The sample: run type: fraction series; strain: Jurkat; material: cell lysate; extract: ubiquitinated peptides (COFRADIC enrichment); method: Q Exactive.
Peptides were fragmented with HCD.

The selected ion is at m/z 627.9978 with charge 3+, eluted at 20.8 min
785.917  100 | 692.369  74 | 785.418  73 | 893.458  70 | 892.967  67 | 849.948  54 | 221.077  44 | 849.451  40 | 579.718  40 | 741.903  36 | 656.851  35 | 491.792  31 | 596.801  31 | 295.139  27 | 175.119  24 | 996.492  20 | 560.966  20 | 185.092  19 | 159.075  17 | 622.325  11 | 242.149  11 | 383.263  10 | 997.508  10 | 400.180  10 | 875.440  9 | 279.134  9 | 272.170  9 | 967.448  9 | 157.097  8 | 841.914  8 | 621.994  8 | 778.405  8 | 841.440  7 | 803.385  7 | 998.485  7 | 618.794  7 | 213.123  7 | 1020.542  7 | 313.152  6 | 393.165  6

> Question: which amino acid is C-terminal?
R (arginine).

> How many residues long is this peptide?
The peptide is 17 residues long.

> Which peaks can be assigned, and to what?
157.10: a2
159.08: int AS
175.12: y1
185.09: b2
272.17: y2
295.14: b3-H2O
313.15: b3
400.18: b4
491.79: y8^2+
621.99: parent-H2O^3+
622.33: parent-NH3^3+
656.85: y11^2+
692.37: y12^2+
741.90: y13^2+
785.42: y14^2+
785.92: y14^2+ M+1
849.45: y15^2+
849.95: y15^2+ M+1
892.97: y16^2+

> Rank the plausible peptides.
  PSQSVASQDAQEIIRPR (confidence 0.99)

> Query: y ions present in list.
y1, y2, y8, y11, y12, y13, y14, y15 and y16.

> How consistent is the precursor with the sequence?
That is an error of +0.6 ppm, since the calculated m/z is 627.9974.